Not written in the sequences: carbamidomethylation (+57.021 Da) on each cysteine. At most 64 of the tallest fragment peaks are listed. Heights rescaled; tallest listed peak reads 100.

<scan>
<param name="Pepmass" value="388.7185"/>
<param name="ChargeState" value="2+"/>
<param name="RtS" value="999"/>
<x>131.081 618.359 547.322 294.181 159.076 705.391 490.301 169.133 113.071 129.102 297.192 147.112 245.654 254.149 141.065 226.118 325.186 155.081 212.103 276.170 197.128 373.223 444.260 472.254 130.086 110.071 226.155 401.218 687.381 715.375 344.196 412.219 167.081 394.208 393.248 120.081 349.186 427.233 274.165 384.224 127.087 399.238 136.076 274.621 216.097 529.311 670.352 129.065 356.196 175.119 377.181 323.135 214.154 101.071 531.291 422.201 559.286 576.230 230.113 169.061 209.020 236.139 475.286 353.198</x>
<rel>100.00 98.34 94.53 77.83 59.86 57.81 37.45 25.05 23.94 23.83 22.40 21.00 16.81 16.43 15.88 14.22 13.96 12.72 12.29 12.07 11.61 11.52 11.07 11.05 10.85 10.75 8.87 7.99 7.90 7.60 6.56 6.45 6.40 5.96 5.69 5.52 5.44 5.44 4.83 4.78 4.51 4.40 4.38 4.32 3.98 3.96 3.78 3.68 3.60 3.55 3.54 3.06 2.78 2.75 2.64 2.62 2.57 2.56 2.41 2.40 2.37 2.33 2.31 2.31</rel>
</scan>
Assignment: ASAGPVFK 99%
Precursor error: -0.5 ppm | Protein's organism: Homo sapiens
Fragment ions:
101.07 → int(AG-CO)
120.08 → imm F
127.09 → int(GP-CO)
129.07 → int(AG)
129.10 → y1-H2O
130.09 → y1-NH3
131.08 → a2
141.07 → b2-H2O
147.11 → y1
155.08 → int(GP)
159.08 → b2
169.13 → int(PV-CO)
197.13 → int(PV)
212.10 → b3-H2O
216.10 → int(SAG)
226.12 → int(AGP)
230.11 → b3
245.65 → y4^2
254.15 → int(GPV)
274.17 → y5^2
276.17 → y2-H2O
294.18 → y2
325.19 → int(AGPV)
344.20 → y7-H2O^2
353.20 → y7^2
393.25 → y3
401.22 → int(GPVF)
490.30 → y4
547.32 → y5
618.36 → y6
687.38 → y7-H2O
705.39 → y7

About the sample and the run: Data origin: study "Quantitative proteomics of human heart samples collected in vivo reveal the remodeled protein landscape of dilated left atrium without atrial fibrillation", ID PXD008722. Taxon: Homo sapiens. Conditions of this sample: material: right atrium biopsy; clinical group: mitral valve regurgitation; fraction: 3. The peptides result from digestion with trypsin. Spectra were acquired by HCD fragmentation; the instrument was Q Exactive.